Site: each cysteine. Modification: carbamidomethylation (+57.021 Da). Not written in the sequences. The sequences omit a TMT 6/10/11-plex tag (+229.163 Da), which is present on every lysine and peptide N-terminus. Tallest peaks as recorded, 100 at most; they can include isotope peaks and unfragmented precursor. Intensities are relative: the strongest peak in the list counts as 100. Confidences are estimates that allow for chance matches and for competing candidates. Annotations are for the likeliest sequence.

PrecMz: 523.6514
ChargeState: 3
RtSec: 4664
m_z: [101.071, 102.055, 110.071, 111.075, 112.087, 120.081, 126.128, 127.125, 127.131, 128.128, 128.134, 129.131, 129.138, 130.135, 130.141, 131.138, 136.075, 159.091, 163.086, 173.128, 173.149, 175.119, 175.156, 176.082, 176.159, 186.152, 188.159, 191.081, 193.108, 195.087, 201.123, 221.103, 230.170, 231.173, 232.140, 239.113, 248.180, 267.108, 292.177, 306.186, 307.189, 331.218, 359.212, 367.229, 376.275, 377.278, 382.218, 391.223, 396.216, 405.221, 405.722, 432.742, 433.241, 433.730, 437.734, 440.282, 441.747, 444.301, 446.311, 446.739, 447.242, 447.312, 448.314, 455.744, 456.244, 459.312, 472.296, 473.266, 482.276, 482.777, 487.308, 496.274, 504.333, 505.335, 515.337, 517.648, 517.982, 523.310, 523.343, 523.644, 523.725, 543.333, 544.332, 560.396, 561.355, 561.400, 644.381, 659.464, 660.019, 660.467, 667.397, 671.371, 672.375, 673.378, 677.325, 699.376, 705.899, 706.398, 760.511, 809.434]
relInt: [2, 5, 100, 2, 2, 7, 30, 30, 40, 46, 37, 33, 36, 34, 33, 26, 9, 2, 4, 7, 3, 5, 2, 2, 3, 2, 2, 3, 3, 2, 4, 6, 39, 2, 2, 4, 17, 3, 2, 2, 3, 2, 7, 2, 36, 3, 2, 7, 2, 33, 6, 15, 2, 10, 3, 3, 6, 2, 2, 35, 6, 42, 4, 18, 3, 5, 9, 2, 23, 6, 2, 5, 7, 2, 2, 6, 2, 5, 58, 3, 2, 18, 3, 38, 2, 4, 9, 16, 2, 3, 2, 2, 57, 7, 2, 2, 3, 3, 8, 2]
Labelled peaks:
y1 +K	376.275
y2 +A	447.312
y3 +I	560.396
y4 +V	659.464
y5 +T	760.511
b1 +E	359.212
b2 +L	472.296
b3 +A	543.333
b4 +E	672.375
b5 +H	809.434
b5²⁺	405.221
b6²⁺ +T	455.744
y6-H2O²⁺	440.282
b5-H2O²⁺	396.216
b6-H2O²⁺	446.739
b7-H2O²⁺	496.274
a1	331.218
a2	444.301
a3	515.337
a4	644.381
parent-H2O³⁺	517.648
TV-CO internal	173.128
TV internal	201.123
HT-H2O internal	221.103
HT internal	239.113
EH internal	267.108
imm E	102.055
imm H	110.071
tag ion	230.170
reporter ion	126.128
reporter ion	127.125
reporter ion	127.131
reporter ion	128.128
reporter ion	128.134
reporter ion	129.131
reporter ion	129.138
reporter ion	130.135
reporter ion	130.141
reporter ion	131.138
imm H isotope	111.075
tag ion isotope	231.173
y1 isotope	377.278
b5²⁺ isotope	405.722
b6-H2O²⁺ isotope	447.242
y2 isotope	448.314
b6²⁺ isotope	456.244
parent-H2O³⁺ isotope	517.982
b3 isotope	544.332
y3 isotope	561.400
y4 isotope	660.467
b4 isotope	673.378
ID: ELAEHTVIAK
Conf.: 99%
Lower-ranked matches: none close
Modified residues: only the fixed ones; Calculated monoisotopic mass: 1567.9339 Da; Precursor mass error: -1.0 ppm; Matched intensity: 78%; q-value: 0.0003; Organism: Mus musculus

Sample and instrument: Sampled organism(s): Mus musculus. Experimental condition: material: primary lung fibroblasts; tmt channels: control, hypoosmotic, hyperosmotic, low temperature, high temperature (duplicates) mixed in one run. Peptides were generated by digestion with trypsin. Setup: Q Exactive, HCD.